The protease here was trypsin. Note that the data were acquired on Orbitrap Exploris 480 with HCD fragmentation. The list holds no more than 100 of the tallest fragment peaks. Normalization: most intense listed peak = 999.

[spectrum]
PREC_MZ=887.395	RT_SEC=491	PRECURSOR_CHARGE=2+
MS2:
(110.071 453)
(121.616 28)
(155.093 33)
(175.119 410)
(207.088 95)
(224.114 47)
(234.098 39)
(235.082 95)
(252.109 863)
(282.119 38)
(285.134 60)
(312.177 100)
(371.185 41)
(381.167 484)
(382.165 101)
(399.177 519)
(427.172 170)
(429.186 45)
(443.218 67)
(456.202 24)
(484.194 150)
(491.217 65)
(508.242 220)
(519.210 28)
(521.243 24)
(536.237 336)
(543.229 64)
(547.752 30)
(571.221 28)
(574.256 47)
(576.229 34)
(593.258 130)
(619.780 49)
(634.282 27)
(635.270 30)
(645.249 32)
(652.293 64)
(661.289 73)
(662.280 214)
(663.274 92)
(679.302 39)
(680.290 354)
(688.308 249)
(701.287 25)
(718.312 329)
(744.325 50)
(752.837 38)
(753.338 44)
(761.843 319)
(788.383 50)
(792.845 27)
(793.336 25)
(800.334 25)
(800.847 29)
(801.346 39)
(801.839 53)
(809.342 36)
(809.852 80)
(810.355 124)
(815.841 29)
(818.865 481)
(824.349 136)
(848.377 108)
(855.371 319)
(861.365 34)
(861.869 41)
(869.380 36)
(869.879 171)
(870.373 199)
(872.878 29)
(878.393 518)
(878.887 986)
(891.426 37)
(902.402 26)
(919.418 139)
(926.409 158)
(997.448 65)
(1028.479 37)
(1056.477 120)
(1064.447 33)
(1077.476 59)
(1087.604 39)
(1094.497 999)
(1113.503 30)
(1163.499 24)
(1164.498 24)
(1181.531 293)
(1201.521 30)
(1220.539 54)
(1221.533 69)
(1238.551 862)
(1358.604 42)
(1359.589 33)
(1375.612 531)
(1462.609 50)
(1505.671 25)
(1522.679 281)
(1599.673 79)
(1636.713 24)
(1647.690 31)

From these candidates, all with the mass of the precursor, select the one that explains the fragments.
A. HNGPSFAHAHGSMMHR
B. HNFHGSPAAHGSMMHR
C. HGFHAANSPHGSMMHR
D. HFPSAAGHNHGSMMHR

HNFHGSPAAHGSMMHR, listed as B. Count of matched b and y ions: 20 for A, 32 for B, 15 for C and 17 for D.

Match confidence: high, 99%
Fragment matches: imm H (110.071) | y1 (175.119) | a2 (224.114) | b2-H2O (234.098) | b2-NH3 (235.082) | b2 (252.109) | int HGS (282.119) | int FH (285.134) | y2 (312.177) | a3 (371.185) | b3-H2O (381.167) | b3 (399.177) | int FHGS (429.186) | y3 (443.218) | int NFHG (456.202) | a4 (508.242) | b4-NH3 (519.210) | int PAAHGS (521.243) | b4 (536.237) | y10^2+ (547.752) | y4 (574.256) | b5-NH3 (576.229) | b5 (593.258) | y12^2+ (619.780) | a6 (652.293) | y5 (661.289) | b6-H2O (662.280) | y13-H2O^2+ (679.302) | b6 (680.290) | y13^2+ (688.308) | y6-NH3 (701.287) | y6 (718.312) | y14-H2O^2+ (752.837) | y14-H2O^2+ isotope (753.338) | y14^2+ (761.843) | b15^2+ (800.334) | y15-H2O^2+ (809.852) | y15-NH3^2+ (810.355) | y15^2+ (818.865) | b8 (848.377) | y7 (855.371) | precursor-H2O^2+ (878.393) | precursor-NH3^2+ (878.887) | a9 (891.426) | b9 (919.418) | y8 (926.409) | y9 (997.448) | a10 (1028.479) | b10 (1056.477) | y10-NH3 (1077.476) | y10 (1094.497) | b11 (1113.503) | y11-NH3 (1164.498) | y11 (1181.531) | y12-H2O (1220.539) | y12-NH3 (1221.533) | y12 (1238.551) | y13 (1375.612) | b14 (1462.609) | y14 (1522.679) | b15 (1599.673) | y15 (1636.713)